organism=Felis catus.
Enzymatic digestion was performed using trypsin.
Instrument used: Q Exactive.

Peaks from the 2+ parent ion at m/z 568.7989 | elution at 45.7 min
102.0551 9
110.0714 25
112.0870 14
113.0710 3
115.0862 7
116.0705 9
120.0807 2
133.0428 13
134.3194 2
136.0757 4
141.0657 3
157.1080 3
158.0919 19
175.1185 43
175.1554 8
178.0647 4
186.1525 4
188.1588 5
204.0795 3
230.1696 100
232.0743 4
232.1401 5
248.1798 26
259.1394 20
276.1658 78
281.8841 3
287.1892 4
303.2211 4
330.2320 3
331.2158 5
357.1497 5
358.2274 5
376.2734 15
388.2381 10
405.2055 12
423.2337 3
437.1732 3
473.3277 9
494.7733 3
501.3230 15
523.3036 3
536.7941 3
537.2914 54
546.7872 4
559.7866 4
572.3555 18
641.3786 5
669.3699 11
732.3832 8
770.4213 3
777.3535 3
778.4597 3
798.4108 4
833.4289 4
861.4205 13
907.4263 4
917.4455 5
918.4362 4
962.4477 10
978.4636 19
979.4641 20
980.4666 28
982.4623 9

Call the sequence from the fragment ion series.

A neutral mass of 1135.583 Da follows from the precursor at m/z 568.7989 with charge 2+.

Stepping through the y ions from the C-terminus, beginning from water plus a proton (19.018):
y1 175.1185: +156.1007 = R
y2 276.1658: +101.0473 = T
y3 405.2055: +129.0397 = E
From the last y ion to the whole peptide (MH+): 731.39 = residues left unassigned

b-ion series, N-terminus onward, starting at 1.007 (a proton):
b1 331.2158: +330.2085 = T with the terminal +229.16
b2 388.2381: +57.0223 = G
b3 501.3230: +113.0849 = L/I
b4 572.3555: +71.0325 = A
b5 732.3832: +160.0277 = C(+57.02)
b6 861.4205: +129.0373 = E
Remainder from the last b ion to MH+ minus water: 257.16 = a gap (could be R + T, in either order)

The peptide assignment is [TMT6plex]-TGIAC[Carbamidomethyl]ETR, for which the calculated mass is 1135.586 Da. The steps do not tell L from I, so the letters chosen there are not shown by the ladders.

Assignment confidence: confident, 99%
Peaks accounted for: immonium E = 102.0551; immonium R-NH3 = 112.0870; immonium C(cam) = 133.0428; y1-H2O = 157.1080; y1-NH3 = 158.0919; y1 = 175.1185; intact tag = 230.1696; y2-NH3 = 259.1394; y2 = 276.1658; a1 = 303.2211; b1 = 331.2158; b2 = 388.2381; y3 = 405.2055; a3 = 473.3277; b3 = 501.3230; prec-H2O^2 = 559.7866; b4 = 572.3555; b5 = 732.3832; a6 = 833.4289; b6 = 861.4205